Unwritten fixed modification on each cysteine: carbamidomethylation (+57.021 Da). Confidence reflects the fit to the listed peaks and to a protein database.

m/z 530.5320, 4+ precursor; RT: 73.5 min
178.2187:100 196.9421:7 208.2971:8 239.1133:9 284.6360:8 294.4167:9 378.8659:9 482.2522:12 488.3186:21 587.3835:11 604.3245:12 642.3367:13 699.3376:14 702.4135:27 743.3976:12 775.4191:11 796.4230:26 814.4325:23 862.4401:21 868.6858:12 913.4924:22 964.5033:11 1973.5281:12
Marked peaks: 488.32 is y3; 587.38 is y4; 702.41 is y5; 862.44 is y6; 482.25 is y7^2+; 642.34 is b5; 743.40 is b6; 814.43 is b7; 913.49 is b8; 796.42 is b7-18
Matches:
1. MLHFLTAVVGSTCDVK[GG]VK (very high)
Calculated mass: 2118.0966 Da
Mass error: +1.1 ppm
Cleavages seen: 9 of 17
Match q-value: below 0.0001
From protein: Ataxin-2-like protein (ATXN2L, Q8WWM7)
Position in protein: 123-140
Order taken from the database: M1-L5, V9-S11, K16-K18

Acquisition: Sample species: Homo sapiens. Recorded for this sample: strain: HEK293T; material: cells; genotype: mysterin RING finger and ATPase mutant (H4014N/K2426A/K2775A) overexpression; extract: K-ε-GG ubiquitin remnant peptide enrichment. Proteins were cut into peptides with trypsin. Spectra were acquired by HCD fragmentation; the instrument was Orbitrap Fusion Lumos.